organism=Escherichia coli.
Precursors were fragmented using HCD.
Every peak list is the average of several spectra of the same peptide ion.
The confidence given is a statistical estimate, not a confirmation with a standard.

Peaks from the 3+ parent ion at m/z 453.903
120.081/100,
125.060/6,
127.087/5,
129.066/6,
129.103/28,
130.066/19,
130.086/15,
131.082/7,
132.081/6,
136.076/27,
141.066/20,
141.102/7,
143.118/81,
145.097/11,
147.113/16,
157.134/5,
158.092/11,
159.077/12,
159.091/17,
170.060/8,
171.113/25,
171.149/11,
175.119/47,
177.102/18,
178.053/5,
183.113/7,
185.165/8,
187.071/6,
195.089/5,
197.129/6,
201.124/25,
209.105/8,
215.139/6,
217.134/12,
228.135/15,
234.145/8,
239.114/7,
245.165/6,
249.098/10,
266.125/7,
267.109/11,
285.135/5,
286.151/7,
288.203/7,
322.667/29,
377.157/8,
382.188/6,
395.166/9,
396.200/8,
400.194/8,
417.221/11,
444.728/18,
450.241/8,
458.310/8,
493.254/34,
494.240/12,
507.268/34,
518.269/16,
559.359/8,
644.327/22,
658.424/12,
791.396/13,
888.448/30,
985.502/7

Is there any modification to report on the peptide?
No reportable modification.

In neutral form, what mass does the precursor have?
1358.687 Da. Working: subtract the proton mass 1.00728 from the m/z, then multiply by 3.

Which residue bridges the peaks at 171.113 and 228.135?
The observed gap, 57.022, agrees with the residue mass of glycine (G), 57.021.

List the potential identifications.
GLGFPPFHGGAFR
Conf.: secure
Other possibilities: nothing close

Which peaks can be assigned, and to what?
[(120.081, "immonium F"), (129.066, "internal GA"), (143.118, "a2"), (158.092, "y1-17"), (171.113, "b2"), (175.119, "y1"), (195.089, "internal HG"), (228.135, "b3"), (285.135, "internal FH"), (322.667, "y6^2"), (382.188, "internal PFH"), (396.200, "y7^2"), (444.728, "y8^2"), (450.241, "y4"), (493.254, "y9^2"), (507.268, "y5"), (644.327, "y6"), (791.396, "y7"), (888.448, "y8"), (985.502, "y9")]

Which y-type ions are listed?
y1, y4, y5, y6, y7, y8 and y9.

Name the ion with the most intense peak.
m/z 120.081 is assigned as immonium F, that is, the immonium ion of phenylalanine.

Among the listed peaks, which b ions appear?
b2 and b3.

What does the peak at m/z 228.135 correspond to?
m/z: 228.135 | Ion: b3 | Description: the first 3 residues (GLG), charge 1+